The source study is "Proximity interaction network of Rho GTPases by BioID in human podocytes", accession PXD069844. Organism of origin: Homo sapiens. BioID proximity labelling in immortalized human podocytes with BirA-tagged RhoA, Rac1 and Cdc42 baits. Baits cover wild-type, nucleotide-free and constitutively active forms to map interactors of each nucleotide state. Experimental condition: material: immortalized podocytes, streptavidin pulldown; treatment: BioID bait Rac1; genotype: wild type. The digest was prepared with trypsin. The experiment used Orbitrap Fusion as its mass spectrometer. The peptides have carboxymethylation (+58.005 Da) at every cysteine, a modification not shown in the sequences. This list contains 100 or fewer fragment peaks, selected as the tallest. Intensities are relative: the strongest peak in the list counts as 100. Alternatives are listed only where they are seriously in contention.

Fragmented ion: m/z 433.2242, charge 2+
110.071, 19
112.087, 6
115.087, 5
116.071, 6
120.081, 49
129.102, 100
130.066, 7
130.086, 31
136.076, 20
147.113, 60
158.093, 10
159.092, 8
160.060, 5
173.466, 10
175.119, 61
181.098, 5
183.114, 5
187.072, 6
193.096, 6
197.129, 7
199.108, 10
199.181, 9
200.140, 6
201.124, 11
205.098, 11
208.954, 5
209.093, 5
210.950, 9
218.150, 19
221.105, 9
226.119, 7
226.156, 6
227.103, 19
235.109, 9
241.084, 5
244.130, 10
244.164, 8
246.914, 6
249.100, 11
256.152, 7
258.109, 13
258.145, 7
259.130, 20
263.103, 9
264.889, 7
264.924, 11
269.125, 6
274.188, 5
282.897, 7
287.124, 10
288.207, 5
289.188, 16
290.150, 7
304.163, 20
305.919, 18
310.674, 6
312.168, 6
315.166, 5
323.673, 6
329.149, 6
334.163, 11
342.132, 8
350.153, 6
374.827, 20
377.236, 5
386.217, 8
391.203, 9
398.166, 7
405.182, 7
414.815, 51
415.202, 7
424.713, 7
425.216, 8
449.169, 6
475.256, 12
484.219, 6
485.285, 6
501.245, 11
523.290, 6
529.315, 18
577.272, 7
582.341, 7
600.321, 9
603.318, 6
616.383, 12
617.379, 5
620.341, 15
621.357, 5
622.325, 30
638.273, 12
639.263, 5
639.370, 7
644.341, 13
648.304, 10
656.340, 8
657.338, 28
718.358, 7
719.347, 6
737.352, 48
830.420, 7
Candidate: KDFGEAAK
Conf.: 0.98
Competing matches: none in contention
Modified residues: none
Theoretical neutral mass: 864.4341 Da
Error: -0.3 ppm
Matched intensity: 39%
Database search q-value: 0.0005
Protein match: Serine/threonine-protein phosphatase 1 regulatory subunit 10 (PPP1R10, Q96QC0)
Location: 427-434
Organism: Homo sapiens
Observed mass: 864.434 Da
Termini: one end was not made by the enzyme
Order not shown by the fragments: G4-E5
What each peak is: 120.081 is imm. F, 129.102 is y1-H2O, 130.086 is y1-NH3, 147.113 is y1, 200.140 is y2-H2O, 201.124 is y2-NH3, 218.150 is y2, 226.119 is b2-H2O, 227.103 is b2-NH3, 244.130 is b2, 258.109 is internal GEA, 289.188 is y3, 329.149 is internal GEAA, 391.203 is b3, 405.182 is internal FGEA, 424.713 is p-NH3^2, 425.216 is p-NH3^2 iso1, 449.169 is internal DFGE, 475.256 is y5, 577.272 is b5, 622.325 is y6, 648.304 is b6, 719.347 is b7, 737.352 is y7